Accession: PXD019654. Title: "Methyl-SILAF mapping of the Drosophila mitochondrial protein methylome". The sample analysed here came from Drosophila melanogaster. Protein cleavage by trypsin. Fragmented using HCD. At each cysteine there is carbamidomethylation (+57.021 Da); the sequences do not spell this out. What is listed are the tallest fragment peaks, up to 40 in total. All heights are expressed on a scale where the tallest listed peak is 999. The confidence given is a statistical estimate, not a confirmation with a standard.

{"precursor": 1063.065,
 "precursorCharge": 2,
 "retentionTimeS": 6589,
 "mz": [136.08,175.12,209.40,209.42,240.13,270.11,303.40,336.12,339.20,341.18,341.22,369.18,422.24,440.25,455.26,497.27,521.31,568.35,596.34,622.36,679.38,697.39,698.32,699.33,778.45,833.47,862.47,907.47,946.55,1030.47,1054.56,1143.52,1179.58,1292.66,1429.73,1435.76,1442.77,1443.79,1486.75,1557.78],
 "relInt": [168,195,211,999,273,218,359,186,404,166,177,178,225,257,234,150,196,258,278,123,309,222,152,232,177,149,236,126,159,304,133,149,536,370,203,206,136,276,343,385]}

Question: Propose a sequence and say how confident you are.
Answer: LVQNIAGHLSNASQFLQER
How sure: almost certain, 99%
Lower-ranked matches: nothing close

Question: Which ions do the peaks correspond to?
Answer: y_1 175.12, y_7 907.47, y_10 1179.58, y_11 1292.66, y_12 1429.73, y_13 1486.75, y_14 1557.78, b_3 341.22, b_4 455.26, b_5 568.35, b_8 833.47, b_9 946.55, b_6-NH3 622.36, b_7-NH3 679.38, p-NH3^2+ 1054.56

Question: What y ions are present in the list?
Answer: y1, y7, y10, y11, y12, y13 and y14.

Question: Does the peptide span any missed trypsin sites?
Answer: Count: 0.